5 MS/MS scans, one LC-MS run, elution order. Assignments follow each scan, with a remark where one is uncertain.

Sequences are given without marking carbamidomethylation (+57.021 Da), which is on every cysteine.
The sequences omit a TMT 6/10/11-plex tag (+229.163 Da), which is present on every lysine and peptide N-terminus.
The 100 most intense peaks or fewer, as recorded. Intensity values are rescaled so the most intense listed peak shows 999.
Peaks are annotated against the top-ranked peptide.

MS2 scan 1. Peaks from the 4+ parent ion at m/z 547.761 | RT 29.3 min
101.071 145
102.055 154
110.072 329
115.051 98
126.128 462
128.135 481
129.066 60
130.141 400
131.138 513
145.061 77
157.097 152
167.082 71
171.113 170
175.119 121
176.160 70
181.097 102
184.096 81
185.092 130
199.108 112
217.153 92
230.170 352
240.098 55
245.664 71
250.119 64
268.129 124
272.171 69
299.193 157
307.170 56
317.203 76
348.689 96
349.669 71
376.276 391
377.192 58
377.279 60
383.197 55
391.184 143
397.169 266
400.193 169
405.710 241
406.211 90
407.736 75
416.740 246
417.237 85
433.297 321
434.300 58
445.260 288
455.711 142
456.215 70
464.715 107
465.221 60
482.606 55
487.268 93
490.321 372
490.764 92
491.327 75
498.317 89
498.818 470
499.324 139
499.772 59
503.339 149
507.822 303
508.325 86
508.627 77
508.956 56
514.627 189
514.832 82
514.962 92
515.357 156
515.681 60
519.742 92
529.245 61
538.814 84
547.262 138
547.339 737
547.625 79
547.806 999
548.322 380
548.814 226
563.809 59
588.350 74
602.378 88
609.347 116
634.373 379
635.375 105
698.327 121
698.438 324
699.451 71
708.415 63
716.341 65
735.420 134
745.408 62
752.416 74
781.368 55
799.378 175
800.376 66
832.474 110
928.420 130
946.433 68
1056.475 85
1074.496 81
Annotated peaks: [(376.276, "y1"), (433.297, "y2"), (217.153, "y2(2+)"), (490.321, "y3"), (245.664, "y3(2+)"), (634.373, "y5"), (735.420, "y6"), (832.474, "y7"), (416.740, "y7(2+)"), (317.203, "b1"), (445.260, "b2"), (407.736, "y7-H2O(2+)"), (499.772, "y9-H2O(2+)"), (563.809, "y10-H2O(2+)"), (716.341, "b5-H3PO4"), (946.433, "b7-H3PO4"), (1074.496, "b8-H3PO4"), (101.071, "Imm-Q"), (102.055, "Imm-E"), (230.170, "whole tag"), (126.128, "tag reporter"), (128.135, "tag reporter"), (130.141, "tag reporter"), (131.138, "tag reporter"), (377.279, "y1 iso1"), (417.237, "y7(2+) iso1"), (434.300, "y2 iso1"), (491.327, "y3 iso1"), (635.375, "y5 iso1")]
Proposed sequence: SQS(ph)SDTEQPSPTSGGGK
Confidence: 65%
Could also be: SQSS(ph)DTEQPSPTSGGGK (25%); SQSSDT(ph)EQPSPTSGGGK (5%)
The fragments leave the site open.

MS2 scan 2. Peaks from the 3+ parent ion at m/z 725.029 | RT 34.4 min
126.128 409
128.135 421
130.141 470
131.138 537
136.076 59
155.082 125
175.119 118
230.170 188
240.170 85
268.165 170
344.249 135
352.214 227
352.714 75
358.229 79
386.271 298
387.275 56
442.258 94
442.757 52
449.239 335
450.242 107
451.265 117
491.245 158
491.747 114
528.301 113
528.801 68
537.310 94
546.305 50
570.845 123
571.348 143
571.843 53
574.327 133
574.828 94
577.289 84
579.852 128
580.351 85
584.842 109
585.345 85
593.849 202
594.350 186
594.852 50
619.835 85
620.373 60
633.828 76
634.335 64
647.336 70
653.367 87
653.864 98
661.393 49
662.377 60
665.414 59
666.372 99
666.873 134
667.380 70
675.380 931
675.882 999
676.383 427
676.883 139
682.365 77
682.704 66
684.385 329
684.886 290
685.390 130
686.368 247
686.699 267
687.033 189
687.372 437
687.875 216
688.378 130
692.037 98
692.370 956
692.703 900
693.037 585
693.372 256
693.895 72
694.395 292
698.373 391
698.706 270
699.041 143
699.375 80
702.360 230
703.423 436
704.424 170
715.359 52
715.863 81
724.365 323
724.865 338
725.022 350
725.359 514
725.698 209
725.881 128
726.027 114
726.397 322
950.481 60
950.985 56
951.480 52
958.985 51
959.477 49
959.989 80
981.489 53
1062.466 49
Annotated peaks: [(175.119, "y1"), (574.327, "y8(2+)"), (687.372, "y10(2+)"), (358.229, "b1"), (546.305, "b3"), (537.310, "y7-NH3(2+)"), (528.301, "b3-H2O"), (702.360, "b5-H3PO4"), (692.370, "precursor-H3PO4(3+)"), (230.170, "whole tag"), (126.128, "tag reporter"), (128.135, "tag reporter"), (130.141, "tag reporter"), (131.138, "tag reporter"), (574.828, "y8(2+) iso1"), (687.875, "y10(2+) iso1"), (688.378, "y10(2+) iso2"), (692.703, "precursor-H3PO4(3+) iso1"), (693.037, "precursor-H3PO4(3+) iso2"), (693.372, "precursor-H3PO4(3+) iso3")]
Proposed sequence: QTSSS(ph)PEGCGVEIKR
Confidence: 80%
Could also be: QTSS(ph)SPEGCGVEIKR (10%)
The fragments leave the site open.

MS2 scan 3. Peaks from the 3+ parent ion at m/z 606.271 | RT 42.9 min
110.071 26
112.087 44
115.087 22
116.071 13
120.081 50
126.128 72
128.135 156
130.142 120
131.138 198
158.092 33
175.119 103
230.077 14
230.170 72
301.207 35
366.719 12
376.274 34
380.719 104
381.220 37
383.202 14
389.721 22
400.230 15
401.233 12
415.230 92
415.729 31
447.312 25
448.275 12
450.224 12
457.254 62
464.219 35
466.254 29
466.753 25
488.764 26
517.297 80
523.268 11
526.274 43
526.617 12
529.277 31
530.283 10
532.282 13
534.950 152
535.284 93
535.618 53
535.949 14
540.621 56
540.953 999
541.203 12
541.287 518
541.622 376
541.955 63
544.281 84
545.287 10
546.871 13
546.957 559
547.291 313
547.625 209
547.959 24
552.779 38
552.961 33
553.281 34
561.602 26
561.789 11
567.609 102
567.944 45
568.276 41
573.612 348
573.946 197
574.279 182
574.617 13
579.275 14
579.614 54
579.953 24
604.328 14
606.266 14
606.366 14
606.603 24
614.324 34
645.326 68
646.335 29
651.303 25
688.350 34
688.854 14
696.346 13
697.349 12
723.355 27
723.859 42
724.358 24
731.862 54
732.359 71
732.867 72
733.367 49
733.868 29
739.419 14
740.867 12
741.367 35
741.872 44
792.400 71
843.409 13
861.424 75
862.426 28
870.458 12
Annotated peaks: [(175.119, "y1"), (400.230, "y4"), (457.254, "y5"), (544.281, "y6"), (645.326, "y7"), (792.400, "y8"), (301.207, "b1"), (448.275, "b2"), (158.092, "y1-NH3"), (383.202, "y4-NH3"), (526.274, "y6-H2O"), (861.424, "y9-H3PO4"), (552.779, "y11-H3PO4(2+)"), (517.297, "b3-H3PO4"), (604.328, "b4-H3PO4"), (380.719, "b5-H3PO4(2+)"), (464.219, "b6-H3PO4(2+)"), (573.612, "precursor-H3PO4(3+)"), (606.266, "precursor(3+)"), (112.087, "Imm-R-NH3"), (120.081, "Imm-F"), (230.170, "whole tag"), (126.128, "tag reporter"), (128.135, "tag reporter"), (130.142, "tag reporter"), (131.138, "tag reporter"), (381.220, "b5-H3PO4(2+) iso1"), (545.287, "y6 iso1"), (553.281, "y11-H3PO4(2+) iso1"), (573.946, "precursor-H3PO4(3+) iso1"), (574.279, "precursor-H3PO4(3+) iso2"), (574.617, "precursor-H3PO4(3+) iso3"), (606.603, "precursor(3+) iso1"), (646.335, "y7 iso1"), (862.426, "y9-H3PO4 iso1")]
Proposed sequence: AFS(ph)SRS(ph)FTSGPGAR
Confidence: 95%

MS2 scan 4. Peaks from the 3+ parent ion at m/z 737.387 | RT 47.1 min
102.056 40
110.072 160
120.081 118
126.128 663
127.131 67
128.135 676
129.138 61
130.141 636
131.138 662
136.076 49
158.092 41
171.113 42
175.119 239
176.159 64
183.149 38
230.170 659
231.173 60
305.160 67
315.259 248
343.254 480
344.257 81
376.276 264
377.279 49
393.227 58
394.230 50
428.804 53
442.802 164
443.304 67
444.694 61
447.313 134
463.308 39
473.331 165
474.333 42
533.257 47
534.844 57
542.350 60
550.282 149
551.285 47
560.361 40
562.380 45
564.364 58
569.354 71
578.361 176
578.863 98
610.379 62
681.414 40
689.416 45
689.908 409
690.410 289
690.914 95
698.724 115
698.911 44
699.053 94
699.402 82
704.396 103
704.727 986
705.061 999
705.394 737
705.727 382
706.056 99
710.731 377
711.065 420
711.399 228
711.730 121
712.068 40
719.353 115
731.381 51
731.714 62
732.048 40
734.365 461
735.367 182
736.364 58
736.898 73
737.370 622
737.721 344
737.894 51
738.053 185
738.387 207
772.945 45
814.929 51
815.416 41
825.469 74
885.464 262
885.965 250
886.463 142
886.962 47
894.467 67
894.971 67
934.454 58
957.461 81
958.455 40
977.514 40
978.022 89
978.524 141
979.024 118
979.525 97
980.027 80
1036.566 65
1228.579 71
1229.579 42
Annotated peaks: [(175.119, "y1"), (550.282, "y4"), (734.365, "y6"), (934.454, "y15(2+)"), (343.254, "b1"), (442.802, "b4(2+)"), (534.844, "b6(2+)"), (578.361, "b7(2+)"), (158.092, "y1-NH3"), (305.160, "y2-NH3"), (533.257, "y4-NH3"), (957.461, "y9-H3PO4"), (1228.579, "y12-H3PO4"), (885.464, "y15-H3PO4(2+)"), (569.354, "b7-H2O(2+)"), (689.908, "b10-H3PO4(2+)"), (315.259, "a1"), (704.727, "precursor-H3PO4(3+)"), (731.381, "precursor-H2O(3+)"), (542.350, "internal-PSK"), (120.081, "Imm-F"), (230.170, "whole tag"), (126.128, "tag reporter"), (127.131, "tag reporter"), (128.135, "tag reporter"), (129.138, "tag reporter"), (130.141, "tag reporter"), (131.138, "tag reporter"), (231.173, "whole tag iso1"), (344.257, "b1 iso1"), (443.304, "b4(2+) iso1"), (551.285, "y4 iso1"), (578.863, "b7(2+) iso1"), (690.410, "b10-H3PO4(2+) iso1"), (690.914, "b10-H3PO4(2+) iso2"), (705.061, "precursor-H3PO4(3+) iso1"), (705.394, "precursor-H3PO4(3+) iso2"), (705.727, "precursor-H3PO4(3+) iso3"), (731.714, "precursor-H2O(3+) iso1"), (732.048, "precursor-H2O(3+) iso2"), (735.367, "y6 iso1"), (736.364, "y6 iso2"), (885.965, "y15-H3PO4(2+) iso1"), (886.463, "y15-H3PO4(2+) iso2"), (886.962, "y15-H3PO4(2+) iso3"), (1229.579, "y12-H3PO4 iso1")]
Proposed sequence: LPSKPSSPGS(ph)PSPMFR
Confidence: 90%
Could also be: LPSKPSS(ph)PGSPSPMFR (10%)
The fragments leave the site open.

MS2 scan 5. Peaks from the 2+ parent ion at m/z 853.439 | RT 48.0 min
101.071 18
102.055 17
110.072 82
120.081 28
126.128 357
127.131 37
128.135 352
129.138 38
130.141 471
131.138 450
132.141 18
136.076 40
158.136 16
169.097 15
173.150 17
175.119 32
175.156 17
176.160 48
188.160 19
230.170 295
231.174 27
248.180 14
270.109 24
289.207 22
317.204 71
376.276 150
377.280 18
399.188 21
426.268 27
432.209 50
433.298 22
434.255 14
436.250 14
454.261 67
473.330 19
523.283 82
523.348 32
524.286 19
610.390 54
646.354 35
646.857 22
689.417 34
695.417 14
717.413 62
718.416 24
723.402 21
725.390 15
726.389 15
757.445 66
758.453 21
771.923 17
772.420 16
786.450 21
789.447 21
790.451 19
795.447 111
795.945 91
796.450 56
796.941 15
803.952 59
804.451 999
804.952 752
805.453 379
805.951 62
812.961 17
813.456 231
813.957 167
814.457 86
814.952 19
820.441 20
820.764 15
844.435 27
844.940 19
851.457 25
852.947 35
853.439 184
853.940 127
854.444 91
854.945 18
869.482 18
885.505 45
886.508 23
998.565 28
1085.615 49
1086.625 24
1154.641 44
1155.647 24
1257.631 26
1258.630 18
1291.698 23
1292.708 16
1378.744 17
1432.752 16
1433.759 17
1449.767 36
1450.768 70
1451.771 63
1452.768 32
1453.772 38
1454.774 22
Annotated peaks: [(376.276, "y1"), (523.348, "y2"), (757.445, "y4"), (885.505, "y5"), (1085.615, "y7"), (317.204, "b1"), (454.261, "b2"), (434.255, "y5-H2O(2+)"), (1154.641, "y8-H3PO4"), (1291.698, "y9-H3PO4"), (646.354, "y9-H3PO4(2+)"), (436.250, "b2-H2O"), (523.283, "b3-H3PO4"), (723.402, "b5-H3PO4"), (851.457, "b6-H3PO4"), (289.207, "a1"), (426.268, "a2"), (804.451, "precursor-H3PO4(2+)"), (844.435, "precursor-H2O(2+)"), (853.439, "precursor(2+)"), (101.071, "Imm-Q"), (110.072, "Imm-H"), (120.081, "Imm-F"), (230.170, "whole tag"), (126.128, "tag reporter"), (127.131, "tag reporter"), (128.135, "tag reporter"), (129.138, "tag reporter"), (130.141, "tag reporter"), (131.138, "tag reporter"), (132.141, "tag reporter iso1"), (231.174, "whole tag iso1"), (377.280, "y1 iso1"), (524.286, "b3-H3PO4 iso1"), (646.857, "y9-H3PO4(2+) iso1"), (758.453, "y4 iso1"), (804.952, "precursor-H3PO4(2+) iso1"), (805.453, "precursor-H3PO4(2+) iso2"), (805.951, "precursor-H3PO4(2+) iso3"), (844.940, "precursor-H2O(2+) iso1"), (853.940, "precursor(2+) iso1"), (854.444, "precursor(2+) iso2"), (854.945, "precursor(2+) iso3"), (886.508, "y5 iso1"), (1086.625, "y7 iso1"), (1155.647, "y8-H3PO4 iso1"), (1292.708, "y9-H3PO4 iso1")]
Proposed sequence: SHS(ph)SIQFSFK
Confidence: 80%
Could also be: SHSS(ph)IQFSFK (20%)
The fragments leave the site open.

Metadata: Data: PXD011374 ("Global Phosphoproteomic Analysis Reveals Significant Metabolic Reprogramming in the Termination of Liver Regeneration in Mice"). The sample was prepared from Mus musculus. Sample conditions: material: liver; extract: phosphopeptides (IMAC enrichment). Digest: trypsin. Run on Q Exactive Plus, fragmented with HCD.